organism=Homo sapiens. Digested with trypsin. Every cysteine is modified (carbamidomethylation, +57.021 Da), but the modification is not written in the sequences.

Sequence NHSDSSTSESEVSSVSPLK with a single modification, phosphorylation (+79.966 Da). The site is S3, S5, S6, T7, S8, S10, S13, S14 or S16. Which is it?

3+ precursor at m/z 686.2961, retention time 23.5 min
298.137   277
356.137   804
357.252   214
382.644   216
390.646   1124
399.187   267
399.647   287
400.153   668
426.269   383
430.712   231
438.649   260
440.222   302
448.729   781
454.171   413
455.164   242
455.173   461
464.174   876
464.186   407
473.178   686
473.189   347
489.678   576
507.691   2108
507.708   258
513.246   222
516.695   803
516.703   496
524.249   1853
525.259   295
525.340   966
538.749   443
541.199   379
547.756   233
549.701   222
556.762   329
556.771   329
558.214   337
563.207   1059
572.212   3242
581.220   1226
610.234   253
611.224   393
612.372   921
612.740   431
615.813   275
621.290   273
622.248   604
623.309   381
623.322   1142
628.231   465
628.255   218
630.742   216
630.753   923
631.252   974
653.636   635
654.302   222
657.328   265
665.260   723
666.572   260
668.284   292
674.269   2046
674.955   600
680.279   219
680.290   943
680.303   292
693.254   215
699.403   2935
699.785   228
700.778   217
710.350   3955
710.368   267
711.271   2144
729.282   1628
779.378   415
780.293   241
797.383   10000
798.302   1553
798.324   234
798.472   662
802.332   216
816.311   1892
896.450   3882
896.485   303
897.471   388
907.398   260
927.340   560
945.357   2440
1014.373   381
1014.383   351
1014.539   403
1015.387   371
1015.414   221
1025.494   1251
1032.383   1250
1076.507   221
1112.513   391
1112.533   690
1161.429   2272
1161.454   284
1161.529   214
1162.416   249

With the modification at S16, the peptide reads NHSDSSTSESEVSSVS[Phospho]PLK. y4 at 524.249 and y5 at 623.322 can be matched with the modification on S16, but not with it on S14. Looking at y4 at 524.249, b13(2+) at 674.269 and y6 at 710.350, the match is with S16, not with S13. The modification must be on S16, not on S10, to fit y6 at 710.350, y7 at 797.383 and y8 at 896.450.

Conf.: very likely
Peak identities: 357.25 (y3 +PLK), 524.25 (y4 +S[Phospho]), 623.32 (y5 +V), 710.35 (y6 +S), 797.38 (y7 +S), 399.19 (y7(2+)), 896.45 (y8 +V), 448.73 (y8(2+)), 1025.49 (y9 +E), 513.25 (y9(2+)), 1112.53 (y10 +S), 556.76 (y10(2+)), 621.29 (y11(2+) +E), 454.17 (b4), 541.20 (b5 +S), 628.23 (b6 +S), 729.28 (b7 +T), 816.31 (b8 +S), 945.36 (b9 +E), 473.18 (b9(2+)), 1032.38 (b10 +S), 516.70 (b10(2+)), 1161.43 (b11 +E), 581.22 (b11(2+)), 630.75 (b12(2+) +V), 674.27 (b13(2+) +S), 426.27 (y4-H3PO4), 525.34 (y5-H3PO4), 612.37 (y6-H3PO4), 699.40 (y7-H3PO4), 779.38 (y7-H2O), 798.47 (y8-H3PO4), 440.22 (y8-NH3(2+)), 1014.54 (y10-H3PO4), 547.76 (y10-H2O(2+)), 615.81 (y12-H3PO4(2+)), 610.23 (b6-H2O), 711.27 (b7-H2O), 356.14 (b7-H2O(2+)), 798.30 (b8-H2O), 399.65 (b8-H2O(2+)), 400.15 (b8-NH3(2+)), 927.34 (b9-H2O), 464.17 (b9-H2O(2+)), 1014.37 (b10-H2O), 507.69 (b10-H2O(2+)), 572.21 (b11-H2O(2+)), 622.25 (b12-NH3(2+)), 665.26 (b13-H2O(2+)), 653.64 (precursor-H3PO4(3+)), 680.29 (precursor-H2O(3+)), 631.25 (b12(2+)+i)